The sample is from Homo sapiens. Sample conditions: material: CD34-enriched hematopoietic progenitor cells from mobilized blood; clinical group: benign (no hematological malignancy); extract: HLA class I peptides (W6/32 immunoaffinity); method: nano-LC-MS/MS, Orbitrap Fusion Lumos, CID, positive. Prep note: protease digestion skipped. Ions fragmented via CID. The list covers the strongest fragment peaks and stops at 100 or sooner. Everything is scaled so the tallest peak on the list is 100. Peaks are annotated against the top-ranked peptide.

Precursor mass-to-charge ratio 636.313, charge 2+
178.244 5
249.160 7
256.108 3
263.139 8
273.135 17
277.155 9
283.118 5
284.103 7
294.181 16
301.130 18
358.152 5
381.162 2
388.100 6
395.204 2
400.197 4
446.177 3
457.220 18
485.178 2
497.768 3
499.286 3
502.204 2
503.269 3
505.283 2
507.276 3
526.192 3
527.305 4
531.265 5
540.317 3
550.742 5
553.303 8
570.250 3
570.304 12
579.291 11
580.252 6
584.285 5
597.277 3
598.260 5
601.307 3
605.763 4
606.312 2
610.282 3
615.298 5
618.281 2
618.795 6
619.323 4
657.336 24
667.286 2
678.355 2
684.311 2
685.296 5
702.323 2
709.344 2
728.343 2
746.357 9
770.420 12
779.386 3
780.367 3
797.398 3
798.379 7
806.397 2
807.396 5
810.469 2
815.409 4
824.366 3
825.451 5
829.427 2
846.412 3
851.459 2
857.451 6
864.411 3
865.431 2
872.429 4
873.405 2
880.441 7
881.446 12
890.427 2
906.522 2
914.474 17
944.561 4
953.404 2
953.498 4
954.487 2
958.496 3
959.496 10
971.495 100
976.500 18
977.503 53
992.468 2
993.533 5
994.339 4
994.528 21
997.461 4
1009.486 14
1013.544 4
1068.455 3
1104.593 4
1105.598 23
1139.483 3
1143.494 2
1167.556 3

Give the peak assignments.
263.139	y2
273.135	a2
283.118	b2-H2O
284.103	b2-NH3
301.130	b2
358.152	b3
395.204	internal-SLGH
400.197	y3
457.220	y4
485.178	b5-NH3
502.204	b5
570.304	y5
579.291	y11^2
597.277	b6-H2O
598.260	b6-NH3
657.336	y6
684.311	b7-H2O
685.296	b7-NH3
702.323	b7
770.420	y7
797.398	b8-H2O
798.379	b8-NH3
815.409	b8
857.451	y8
872.429	b9
914.474	y9
971.495	y10
992.468	b10-NH3
1009.486	b10

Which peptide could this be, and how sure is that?
NWGGSLSLGHPF
Reliability: near certain
Looks chimeric with: LYISEAEGLKF, 2+, precursor 635.34. Ions: b2 277.155, y2 294.181, b5 606.312, b7 806.397, y8 880.441, b9 976.500, b10 1104.593